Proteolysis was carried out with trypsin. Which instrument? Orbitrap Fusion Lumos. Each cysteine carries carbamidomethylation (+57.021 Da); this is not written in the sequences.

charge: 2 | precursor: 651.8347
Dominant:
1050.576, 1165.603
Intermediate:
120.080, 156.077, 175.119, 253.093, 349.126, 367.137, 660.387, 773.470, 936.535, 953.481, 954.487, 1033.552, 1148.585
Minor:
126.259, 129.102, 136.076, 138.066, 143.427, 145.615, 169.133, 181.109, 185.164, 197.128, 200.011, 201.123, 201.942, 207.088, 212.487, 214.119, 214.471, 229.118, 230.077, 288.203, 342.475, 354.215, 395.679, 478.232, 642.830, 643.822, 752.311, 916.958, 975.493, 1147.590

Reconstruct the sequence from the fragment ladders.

A neutral mass of 1301.655 Da follows from the precursor at m/z 651.8347 with charge 2+.

Start at 19.018 (water plus a proton) and follow the y series from the C-terminus:
y1 175.119: +156.101 = R
y2 288.203: +113.084 = L/I
y? 660.387: +372.184 = an unresolved gap
y? 773.470: +113.083 = L/I
y? 936.535: +163.065 = Y
y? 1050.576: +114.041 = N
y? 1165.603: +115.027 = D
How far from the last y ion to MH+? 137.06 = H

b series (read from the N-terminus; start 1.007, a proton):
b2 253.093: +252.086 = tentatively D + H, order unknown
b3 367.137: +114.044 = N

That gives HDNYL[372.184]LR; these steps do not settle the rest. L is written for L/I.

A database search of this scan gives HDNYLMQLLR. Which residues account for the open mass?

372.184 = MQL (calculated 372.183)
Peptide mass: 1301.655 Da (calculated).

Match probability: 99%
Fragment annotation:
175.119: y1
288.203: y2
660.387: y5
773.470: y6
936.535: y7
1050.576: y8
1165.603: y9
253.093: b2
367.137: b3
1033.552: y8-NH3
1147.590: y9-H2O
1148.585: y9-NH3
349.126: b3-H2O
642.830: prec-H2O(2+)
230.077: internal-DN
136.076: immonium Y